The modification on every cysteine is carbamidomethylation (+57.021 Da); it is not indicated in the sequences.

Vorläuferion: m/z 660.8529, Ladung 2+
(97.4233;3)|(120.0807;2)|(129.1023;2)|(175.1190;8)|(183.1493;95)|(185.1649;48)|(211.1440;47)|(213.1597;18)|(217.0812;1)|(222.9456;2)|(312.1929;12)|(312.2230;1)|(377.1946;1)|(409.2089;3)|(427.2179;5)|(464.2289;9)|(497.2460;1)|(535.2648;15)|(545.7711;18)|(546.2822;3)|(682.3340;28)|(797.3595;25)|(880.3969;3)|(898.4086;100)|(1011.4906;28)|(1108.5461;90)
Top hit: IVPLTDFASAMR 99%
Formula: C59H97N15O17S; Calculated monoisotopic mass: 1319.6908 Da; Backbone bonds with an ion: 9 of 11; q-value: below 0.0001; Organism: Nitrososphaera viennensis
Marked peaks:
(97.4233;3) [?]|(120.0807;2) [immonium F]|(129.1023;2) [?]|(175.1190;8) [y1]|(183.1493;95) [int(PL-CO)]|(185.1649;48) [a2]|(211.1440;47) [int(PL)]|(213.1597;18) [b2]|(217.0812;1) [int(TD)]|(222.9456;2) [?]|(312.1929;12) [int(PLT)]|(312.2230;1) [?]|(377.1946;1) [y3]|(409.2089;3) [?]|(427.2179;5) [int(PLTD)]|(464.2289;9) [y4]|(497.2460;1) [y9-H2O(2+)]|(535.2648;15) [y5]|(545.7711;18) [y10-H2O(2+)]|(546.2822;3) [?]|(682.3340;28) [y6]|(797.3595;25) [y7]|(880.3969;3) [y8-H2O]|(898.4086;100) [y8]|(1011.4906;28) [y9]|(1108.5461;90) [y10]

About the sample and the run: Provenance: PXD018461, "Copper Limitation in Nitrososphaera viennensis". The origin of the sample is Nitrososphaera viennensis EN76. The sample: strain: EN76; material: cells; treatment: copper limitation (TETA chelator); time: 13 days; extract: TRIzol protein extract. Proteins were subjected to digestion with trypsin. Data acquired on Q Exactive Plus. Fragments with a clear isotope pattern were recalculated as singly charged ions.